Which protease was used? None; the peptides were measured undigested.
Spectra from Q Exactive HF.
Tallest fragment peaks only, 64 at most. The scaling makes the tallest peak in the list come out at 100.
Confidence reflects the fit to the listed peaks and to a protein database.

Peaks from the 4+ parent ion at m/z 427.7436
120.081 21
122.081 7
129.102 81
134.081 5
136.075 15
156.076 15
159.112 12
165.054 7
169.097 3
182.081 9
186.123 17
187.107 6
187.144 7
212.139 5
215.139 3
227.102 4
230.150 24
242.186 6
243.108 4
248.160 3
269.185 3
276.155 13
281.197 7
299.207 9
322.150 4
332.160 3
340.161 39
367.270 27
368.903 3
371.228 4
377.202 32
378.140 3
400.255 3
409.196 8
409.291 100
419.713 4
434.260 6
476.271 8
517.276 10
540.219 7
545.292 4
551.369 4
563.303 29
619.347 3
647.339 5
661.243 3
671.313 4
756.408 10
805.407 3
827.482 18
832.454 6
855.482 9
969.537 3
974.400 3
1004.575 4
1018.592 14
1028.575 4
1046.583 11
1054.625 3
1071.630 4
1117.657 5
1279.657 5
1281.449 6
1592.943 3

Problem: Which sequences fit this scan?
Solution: LKEFEGKTLVSVTKE - confident

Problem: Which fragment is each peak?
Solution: y3 = 377.20 | y5 = 563.30 | imm. F = 120.08 | a9 = 1018.59 | y2 = 276.16 | b9 = 1046.58 | y4 = 476.27 | b7 = 832.45 | b2 = 242.19 | b5 = 647.34 | b3 = 371.23 | b9-H2O = 1028.58 | y5-H2O = 545.29 | a5 = 619.35 | internal GKTL = 400.26

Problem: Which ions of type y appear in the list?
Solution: y2, y3, y4 and y5.

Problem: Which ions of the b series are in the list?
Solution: b2, b3, b5, b7 and b9.